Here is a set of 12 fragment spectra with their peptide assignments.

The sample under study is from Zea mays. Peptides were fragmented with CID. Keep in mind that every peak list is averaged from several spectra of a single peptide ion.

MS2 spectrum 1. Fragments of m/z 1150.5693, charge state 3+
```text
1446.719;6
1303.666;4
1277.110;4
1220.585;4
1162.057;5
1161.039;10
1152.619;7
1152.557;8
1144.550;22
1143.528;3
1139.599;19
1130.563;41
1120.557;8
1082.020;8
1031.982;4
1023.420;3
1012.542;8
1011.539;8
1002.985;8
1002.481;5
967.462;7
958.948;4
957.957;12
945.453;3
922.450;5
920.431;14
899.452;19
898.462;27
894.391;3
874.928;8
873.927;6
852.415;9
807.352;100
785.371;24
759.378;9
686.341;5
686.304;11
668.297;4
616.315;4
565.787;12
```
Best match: PVC[Carbamidomethyl]ESLVILQYVDETWAGTGTPLLPADAYDR (prob. 90%)
Stretches of unproven order: P1-L6, Y11-D13, E14-T15, G18-G20, P22-L23, P25-R31
Peaks accounted for: 807.35 (y7) | 920.43 (y8) | 1130.56 (y10) | 565.79 (y10++) | 616.32 (y11++) | 1446.72 (y14) | 759.38 (y15++) | 852.42 (y16++) | 967.46 (y18++) | 686.30 (b6) | 785.37 (b7) | 898.46 (b8) | 1011.54 (b9) | 1139.60 (b10) | 686.34 (y13-H2O++) | 958.95 (y18-NH3++) | 668.30 (b6-H2O) | 1144.55 (parent-H2O+++) | 899.45 (b8 isotope) | 1012.54 (b9 isotope)

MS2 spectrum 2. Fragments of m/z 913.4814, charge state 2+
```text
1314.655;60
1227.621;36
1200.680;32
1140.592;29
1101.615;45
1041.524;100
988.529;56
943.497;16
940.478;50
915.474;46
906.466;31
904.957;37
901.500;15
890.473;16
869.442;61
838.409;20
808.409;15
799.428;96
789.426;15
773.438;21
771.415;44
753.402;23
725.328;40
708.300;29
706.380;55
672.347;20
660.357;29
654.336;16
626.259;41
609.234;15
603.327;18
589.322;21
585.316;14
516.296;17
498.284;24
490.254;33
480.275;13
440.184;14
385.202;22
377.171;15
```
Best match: NNPNWVISQLAVLDSR (prob. 99%)
Stretches of unproven order: P3-N4, D14-R16
Peaks accounted for: 377.17 (y3) | 490.25 (y4) | 589.32 (y5) | 660.36 (y6) | 773.44 (y7) | 901.50 (y8) | 988.53 (y9) | 1101.62 (y10) | 1200.68 (y11) | 799.43 (y14++) | 440.18 (b4) | 626.26 (b5) | 725.33 (b6) | 838.41 (b7) | 609.23 (b5-NH3) | 708.30 (b6-NH3) | 904.96 (parent-NH3++)

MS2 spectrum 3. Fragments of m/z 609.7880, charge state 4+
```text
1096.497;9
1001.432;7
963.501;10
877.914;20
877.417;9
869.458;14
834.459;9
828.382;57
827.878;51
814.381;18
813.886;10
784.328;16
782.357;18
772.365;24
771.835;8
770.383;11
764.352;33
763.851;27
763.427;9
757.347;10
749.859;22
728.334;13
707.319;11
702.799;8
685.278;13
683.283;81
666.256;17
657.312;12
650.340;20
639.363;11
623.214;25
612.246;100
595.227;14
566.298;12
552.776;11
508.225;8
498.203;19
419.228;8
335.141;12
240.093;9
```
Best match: LPAHFFGVYDGHGGAQVANYC[Carbamidomethyl]R (prob. 99%)
Stretches of unproven order: L1-H4, F6-G7, D10-G14, C21-R22
Peaks accounted for: 335.14 (y2) | 498.20 (y3) | 612.25 (y4) | 683.28 (y5) | 782.36 (y6) | 702.80 (y13++) | 784.33 (y14++) | 419.23 (b4) | 566.30 (b5) | 770.38 (b7) | 869.46 (b8) | 728.33 (b14++) | 763.85 (b15++) | 827.88 (b16++) | 877.42 (b17++) | 595.23 (y4-NH3) | 666.26 (y5-NH3) | 657.31 (internal PAHFFG) | 764.35 (b15++ isotope) | 828.38 (b16++ isotope)

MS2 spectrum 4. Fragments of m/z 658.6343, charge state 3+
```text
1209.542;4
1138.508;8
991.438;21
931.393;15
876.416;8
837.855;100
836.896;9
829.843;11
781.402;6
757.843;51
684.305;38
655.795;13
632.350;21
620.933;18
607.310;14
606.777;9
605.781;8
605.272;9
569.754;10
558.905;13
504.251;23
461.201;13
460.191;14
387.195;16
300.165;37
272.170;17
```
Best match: LWC[Carbamidomethyl]FGTAFDEDKPMTR (prob. 99%)
Stretches of unproven order: E10-D11, P13-R16
Peaks accounted for: 504.25 (y4) | 632.35 (y5) | 876.42 (y7) | 991.44 (y8) | 1138.51 (y9) | 569.75 (y9++) | 1209.54 (y10) | 605.27 (y10++) | 655.80 (y11++) | 684.31 (y12++) | 757.84 (y13++) | 837.86 (y14++) | 558.91 (y14+++) | 620.93 (y15+++) | 300.17 (b2) | 460.19 (b3) | 272.17 (a2) | 605.78 (y10++ isotope)

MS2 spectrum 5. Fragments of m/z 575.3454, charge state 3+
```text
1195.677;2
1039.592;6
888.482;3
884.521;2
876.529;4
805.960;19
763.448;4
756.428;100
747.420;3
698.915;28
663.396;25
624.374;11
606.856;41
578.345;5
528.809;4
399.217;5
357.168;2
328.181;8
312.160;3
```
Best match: LVDAIGVYIRPVVPGR (prob. 99%)
Stretches of unproven order: Y8-R10, P11-R16
Peaks accounted for: 624.37 (y6) | 528.81 (y9++) | 578.35 (y10++) | 606.86 (y11++) | 663.40 (y12++) | 698.92 (y13++) | 756.43 (y14++) | 805.96 (y15++) | 328.18 (b3) | 399.22 (b4) | 312.16 (y3-NH3) | 763.45 (y7-NH3) | 876.53 (y8-NH3) | 1039.59 (y9-NH3) | 1195.68 (y11-NH3) | 747.42 (y14-H2O++) | 357.17 (internal DAIG)

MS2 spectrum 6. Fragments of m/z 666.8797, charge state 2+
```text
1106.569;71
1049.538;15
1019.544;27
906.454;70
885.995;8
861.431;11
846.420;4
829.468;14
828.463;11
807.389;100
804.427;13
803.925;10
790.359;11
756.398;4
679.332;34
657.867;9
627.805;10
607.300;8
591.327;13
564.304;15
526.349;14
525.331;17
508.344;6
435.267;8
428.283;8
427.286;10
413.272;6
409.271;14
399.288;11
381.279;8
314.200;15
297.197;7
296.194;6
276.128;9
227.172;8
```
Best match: LLSLVQDELFR (prob. 99%)
Stretches of unproven order: L9-R11
Peaks accounted for: 435.27 (y3) | 564.30 (y4) | 679.33 (y5) | 807.39 (y6) | 906.45 (y7) | 1019.54 (y8) | 1106.57 (y9) | 227.17 (b2) | 314.20 (b3) | 427.29 (b4) | 526.35 (b5) | 790.36 (y6-NH3) | 296.19 (b3-H2O) | 409.27 (b4-H2O) | 508.34 (b5-H2O) | 399.29 (a4) | 657.87 (parent-H2O++) | 413.27 (internal LSLV)

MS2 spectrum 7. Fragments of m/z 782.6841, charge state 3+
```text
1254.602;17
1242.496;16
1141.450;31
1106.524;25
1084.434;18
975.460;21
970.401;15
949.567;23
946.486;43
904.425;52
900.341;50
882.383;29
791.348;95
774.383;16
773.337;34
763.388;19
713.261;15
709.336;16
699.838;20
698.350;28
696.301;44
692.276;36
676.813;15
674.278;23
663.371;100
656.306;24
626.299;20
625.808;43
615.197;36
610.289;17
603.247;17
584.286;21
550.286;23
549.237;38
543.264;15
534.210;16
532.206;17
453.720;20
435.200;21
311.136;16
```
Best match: M[Oxidation]LTGDSAVIAETGDSWFNC[Carbamidomethyl]QK (prob. 99%)
Protein: Pyruvate decarboxylase 3 (PDC3, Q05327) | Protein's organism: Zea mays | Stretches of unproven order: M1-D5, S6-A7, D14-S15, C19-K21
Peaks accounted for: 435.20 (y3) | 549.24 (y4) | 696.30 (y5) | 882.38 (y6) | 1084.43 (y8) | 1141.45 (y9) | 1242.50 (y10) | 534.21 (b5) | 692.28 (b7) | 791.35 (b8) | 904.43 (b9) | 975.46 (b10) | 532.21 (y4-NH3) | 713.26 (y12-NH3++) | 674.28 (b7-H2O) | 773.34 (b8-H2O)

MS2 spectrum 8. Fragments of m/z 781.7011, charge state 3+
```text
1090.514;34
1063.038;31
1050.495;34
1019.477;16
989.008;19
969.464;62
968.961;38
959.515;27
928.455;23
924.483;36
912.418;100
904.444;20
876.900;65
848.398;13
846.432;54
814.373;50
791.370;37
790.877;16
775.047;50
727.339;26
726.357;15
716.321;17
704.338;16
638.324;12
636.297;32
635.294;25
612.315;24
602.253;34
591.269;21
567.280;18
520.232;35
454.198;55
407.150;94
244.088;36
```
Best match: NEYLAGDEFTLADLSHLPNSH (prob. 99%)
Stretches of unproven order: N1-E2, F9-L11, P18-H21
Peaks accounted for: 454.20 (y4) | 567.28 (y5) | 704.34 (y6) | 791.37 (y7) | 904.44 (y8) | 1019.48 (y9) | 1090.51 (y10) | 726.36 (y13++) | 790.88 (y14++) | 848.40 (y15++) | 876.90 (y16++) | 912.42 (y17++) | 968.96 (y18++) | 1050.50 (y19++) | 244.09 (b2) | 407.15 (b3) | 520.23 (b4) | 591.27 (b5) | 969.46 (y18++ isotope)

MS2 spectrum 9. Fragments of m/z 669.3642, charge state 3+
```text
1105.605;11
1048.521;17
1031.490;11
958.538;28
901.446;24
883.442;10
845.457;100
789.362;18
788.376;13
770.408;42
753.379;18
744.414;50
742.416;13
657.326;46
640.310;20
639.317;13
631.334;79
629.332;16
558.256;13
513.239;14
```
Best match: LGSWNVIMFLTLEQVQK (prob. 99%)
Stretches of unproven order: L1-N5, E13-K17
Peaks accounted for: 631.33 (y5) | 744.41 (y6) | 845.46 (y7) | 958.54 (y8) | 1105.61 (y9) | 558.26 (b5) | 657.33 (b6) | 770.41 (b7) | 901.45 (b8) | 1048.52 (b9) | 639.32 (b6-H2O) | 640.31 (b6-NH3) | 753.38 (b7-NH3) | 883.44 (b8-H2O) | 1031.49 (b9-NH3) | 629.33 (a6) | 742.42 (a7)

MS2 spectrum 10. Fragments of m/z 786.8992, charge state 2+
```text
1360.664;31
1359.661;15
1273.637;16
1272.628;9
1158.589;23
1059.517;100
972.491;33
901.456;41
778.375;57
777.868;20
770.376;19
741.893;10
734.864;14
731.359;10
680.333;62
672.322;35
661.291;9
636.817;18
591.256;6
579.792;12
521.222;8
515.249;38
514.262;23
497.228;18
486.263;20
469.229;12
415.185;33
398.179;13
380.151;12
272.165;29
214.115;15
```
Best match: NVSNVSANC[Carbamidomethyl]NLKPR (prob. 99%)
Stretches of unproven order: N1-V2, N8-K12, P13-R14
Peaks accounted for: 272.17 (y2) | 901.46 (y7) | 972.49 (y8) | 1059.52 (y9) | 1158.59 (y10) | 579.79 (y10++) | 1272.63 (y11) | 636.82 (y11++) | 1359.66 (y12) | 680.33 (y12++) | 214.12 (b2) | 415.19 (b4) | 672.32 (b7) | 770.38 (y6-NH3) | 497.23 (b5-NH3) | 778.38 (parent-NH3++)

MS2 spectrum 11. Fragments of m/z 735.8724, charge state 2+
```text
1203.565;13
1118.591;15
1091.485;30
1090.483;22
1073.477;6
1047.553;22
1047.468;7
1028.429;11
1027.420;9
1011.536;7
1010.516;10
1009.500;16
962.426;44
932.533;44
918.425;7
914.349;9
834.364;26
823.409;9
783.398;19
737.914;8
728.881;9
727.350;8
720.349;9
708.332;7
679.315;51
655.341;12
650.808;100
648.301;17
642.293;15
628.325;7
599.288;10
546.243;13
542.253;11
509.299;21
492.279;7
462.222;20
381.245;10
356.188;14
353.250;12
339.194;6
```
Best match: LGPLQQDAWWEK (prob. 99%)
Stretches of unproven order: D7-A8, W10-K12
Peaks accounted for: 462.22 (y3) | 648.30 (y4) | 834.36 (y6) | 962.43 (y7) | 1090.48 (y8) | 1203.57 (y9) | 650.81 (y10++) | 679.32 (y11++) | 381.25 (b4) | 509.30 (b5) | 823.41 (b8) | 1009.50 (b9) | 1073.48 (y8-NH3) | 642.29 (y10-NH3++) | 492.28 (b5-NH3) | 353.25 (a4) | 727.35 (parent-NH3++) | 339.19 (internal PLQ) | 1010.52 (b9 isotope) | 1011.54 (b9 2nd isotope)

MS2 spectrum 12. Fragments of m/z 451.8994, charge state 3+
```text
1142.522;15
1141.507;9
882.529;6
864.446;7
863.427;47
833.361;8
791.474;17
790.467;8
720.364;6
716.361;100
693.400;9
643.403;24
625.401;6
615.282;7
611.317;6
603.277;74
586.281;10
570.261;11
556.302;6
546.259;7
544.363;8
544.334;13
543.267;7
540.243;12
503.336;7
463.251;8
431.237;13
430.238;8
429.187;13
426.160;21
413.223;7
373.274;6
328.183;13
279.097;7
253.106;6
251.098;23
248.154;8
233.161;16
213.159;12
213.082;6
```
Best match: LVDYFLGDFHK (prob. 99%)
Stretches of unproven order: L1-V2, F9-K11
Peaks accounted for: 431.24 (y3) | 546.26 (y4) | 603.28 (y5) | 716.36 (y6) | 863.43 (y7) | 1141.51 (y9) | 213.16 (b2) | 328.18 (b3) | 413.22 (y3-H2O) | 251.10 (internal DY-CO) | 279.10 (internal DY) | 426.16 (internal DYF)